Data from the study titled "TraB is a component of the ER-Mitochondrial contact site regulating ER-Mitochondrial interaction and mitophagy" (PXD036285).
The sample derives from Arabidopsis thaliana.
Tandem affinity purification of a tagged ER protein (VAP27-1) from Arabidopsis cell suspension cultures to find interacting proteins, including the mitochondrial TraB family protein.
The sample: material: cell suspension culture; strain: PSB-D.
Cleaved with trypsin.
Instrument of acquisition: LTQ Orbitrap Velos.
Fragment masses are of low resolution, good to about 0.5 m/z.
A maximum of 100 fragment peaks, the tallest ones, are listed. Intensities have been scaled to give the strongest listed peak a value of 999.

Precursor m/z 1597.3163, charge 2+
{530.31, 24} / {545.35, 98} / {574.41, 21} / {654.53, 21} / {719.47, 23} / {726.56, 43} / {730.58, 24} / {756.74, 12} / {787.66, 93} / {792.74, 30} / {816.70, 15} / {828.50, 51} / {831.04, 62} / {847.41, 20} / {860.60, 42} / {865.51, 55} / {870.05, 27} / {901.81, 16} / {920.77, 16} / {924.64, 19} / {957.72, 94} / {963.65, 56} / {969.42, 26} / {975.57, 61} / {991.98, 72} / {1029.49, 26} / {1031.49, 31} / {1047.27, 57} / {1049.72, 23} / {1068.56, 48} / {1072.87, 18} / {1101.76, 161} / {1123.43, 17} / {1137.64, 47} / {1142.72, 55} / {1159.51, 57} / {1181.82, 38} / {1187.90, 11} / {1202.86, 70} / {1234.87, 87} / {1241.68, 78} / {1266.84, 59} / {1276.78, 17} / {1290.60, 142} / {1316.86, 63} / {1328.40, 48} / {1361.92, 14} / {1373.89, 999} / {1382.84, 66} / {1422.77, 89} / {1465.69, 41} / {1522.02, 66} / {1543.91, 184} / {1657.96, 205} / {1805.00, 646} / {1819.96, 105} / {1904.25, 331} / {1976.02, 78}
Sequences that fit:
  LADNC(cam)TGLQGFLVFNAVGGGTGSGLGSLLLER	0.90
Modified residues: carbamidomethylation on C5
Formula: C139H225N39O45S
Calculated monoisotopic mass: 3192.6237 Da
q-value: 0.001
Labelled peaks: y15 1373.89; y19 1805.00; y20 1904.25; y18 1657.96; y17 1543.91; y11 1101.76; b12 1290.60; y9 957.72; y7 787.66; y13-18 1241.68; y12 1202.86; y14 1316.86; b11-18 1159.51; b8-17 828.50; y6 730.58; y4 530.31; b5 574.41